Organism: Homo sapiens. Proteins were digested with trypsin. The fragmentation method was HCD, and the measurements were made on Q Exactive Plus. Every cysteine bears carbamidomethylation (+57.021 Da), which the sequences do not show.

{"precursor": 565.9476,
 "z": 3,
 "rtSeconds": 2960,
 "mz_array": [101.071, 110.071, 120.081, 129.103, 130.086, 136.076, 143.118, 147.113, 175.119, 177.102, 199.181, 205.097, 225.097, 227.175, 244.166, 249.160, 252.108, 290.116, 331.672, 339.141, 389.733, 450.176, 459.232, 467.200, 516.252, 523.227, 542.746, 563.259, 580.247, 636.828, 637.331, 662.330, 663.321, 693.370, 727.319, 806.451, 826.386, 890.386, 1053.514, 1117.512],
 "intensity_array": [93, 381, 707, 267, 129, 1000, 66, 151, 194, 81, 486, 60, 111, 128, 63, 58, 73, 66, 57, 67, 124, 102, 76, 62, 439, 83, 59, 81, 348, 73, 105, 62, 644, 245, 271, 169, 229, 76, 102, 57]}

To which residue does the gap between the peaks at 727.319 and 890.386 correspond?
Subtraction gives 163.067, which matches the residue mass of tyrosine (Y) (163.063).

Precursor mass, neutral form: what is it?
Evaluating 3 × (m/z − 1.00728) gives 1694.821 Da.

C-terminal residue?
Arginine (R).

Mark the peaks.
175.119: y1; 523.227: y4; 580.247: y5; 727.319: y6; 890.386: y7; 1117.512: y9; 227.175: b2; 693.370: b6; 806.451: b7; 459.232: y4-CH4SO; 516.252: y5-CH4SO; 663.321: y6-CH4SO; 826.386: y7-CH4SO; 1053.514: y9-CH4SO; 199.181: a2; 177.102: int. FG-CO; 205.097: int. FG; 225.097: int. SH; 252.108: int. HN; 339.141: int. SHN; 467.200: int. QSHN; 101.071: imm Q; 110.071: imm H; 120.081: imm F; 136.076: imm Y

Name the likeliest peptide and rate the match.
LLQSHNLYFGSNM(+15.99)R
Confidence: almost certain, 99%